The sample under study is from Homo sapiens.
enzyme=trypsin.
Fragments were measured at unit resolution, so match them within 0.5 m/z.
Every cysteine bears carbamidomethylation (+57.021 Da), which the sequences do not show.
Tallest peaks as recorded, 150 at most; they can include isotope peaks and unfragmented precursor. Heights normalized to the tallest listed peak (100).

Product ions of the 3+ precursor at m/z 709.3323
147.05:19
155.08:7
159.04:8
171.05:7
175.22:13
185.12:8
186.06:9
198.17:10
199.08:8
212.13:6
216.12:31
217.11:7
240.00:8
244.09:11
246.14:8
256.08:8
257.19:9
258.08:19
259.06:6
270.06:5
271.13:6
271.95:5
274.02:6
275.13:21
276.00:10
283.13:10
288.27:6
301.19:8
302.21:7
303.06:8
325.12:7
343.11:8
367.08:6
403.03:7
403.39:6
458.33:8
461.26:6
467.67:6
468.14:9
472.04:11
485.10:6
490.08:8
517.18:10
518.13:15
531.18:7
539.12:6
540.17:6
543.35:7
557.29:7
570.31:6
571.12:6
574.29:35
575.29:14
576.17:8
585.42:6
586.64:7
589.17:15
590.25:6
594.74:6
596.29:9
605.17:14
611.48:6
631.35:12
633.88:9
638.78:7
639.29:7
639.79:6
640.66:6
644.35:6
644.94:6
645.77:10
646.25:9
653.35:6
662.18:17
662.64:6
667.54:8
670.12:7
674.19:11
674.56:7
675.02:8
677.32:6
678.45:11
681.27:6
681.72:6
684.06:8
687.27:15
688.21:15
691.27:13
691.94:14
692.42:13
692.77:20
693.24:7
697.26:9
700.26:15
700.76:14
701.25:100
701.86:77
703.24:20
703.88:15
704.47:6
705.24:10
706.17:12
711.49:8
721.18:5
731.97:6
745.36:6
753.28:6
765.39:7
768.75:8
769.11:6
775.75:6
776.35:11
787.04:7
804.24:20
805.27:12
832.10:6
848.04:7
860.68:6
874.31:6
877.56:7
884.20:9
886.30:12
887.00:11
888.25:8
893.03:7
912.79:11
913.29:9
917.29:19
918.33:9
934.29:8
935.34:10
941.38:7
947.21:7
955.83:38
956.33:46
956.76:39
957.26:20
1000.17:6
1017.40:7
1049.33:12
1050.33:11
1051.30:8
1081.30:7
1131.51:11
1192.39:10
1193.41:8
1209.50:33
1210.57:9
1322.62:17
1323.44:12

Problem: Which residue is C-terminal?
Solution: Lysine, K.

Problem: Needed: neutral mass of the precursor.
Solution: Taking the proton mass 1.00728 off the m/z and then multiplying by 3 gives 2124.975 Da.

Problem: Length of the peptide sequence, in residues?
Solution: Peptide length = 19 residues.

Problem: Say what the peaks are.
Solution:
147.05	y1
216.12	b2
258.08	y2-NH3
275.13	y2
303.06	b3
343.11	b4-NH3
517.18	y4
557.29	y5-NH3
574.29	y5
575.29	y5 M+1
605.17	y10 2+
631.35	b12-H2O 2+
687.27	b7-H2O or y6
688.21	b7-NH3
705.24	b7
776.35	a8 or y13 2+
804.24	b8
884.20	y15 2+
934.29	y8
956.33	y17 2+
1192.39	b11
1193.41	b11 M+1
1209.50	y10
1210.57	y10 M+1
1322.62	y11
1323.44	y11 M+1

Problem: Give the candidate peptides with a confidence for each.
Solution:
  SKSGSEEVLCDSCIGNKQK: almost certain, 99%

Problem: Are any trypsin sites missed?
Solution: Yes, 2; the enzyme did not cut after K2 and K17.

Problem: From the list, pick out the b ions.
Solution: b2, b3, b7, b8 and b11.

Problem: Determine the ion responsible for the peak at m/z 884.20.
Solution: The peak at m/z 884.20 is the ion y15 2+, which here means the last 15 residues (SEEVLCDSCIGNKQK), charge 2+.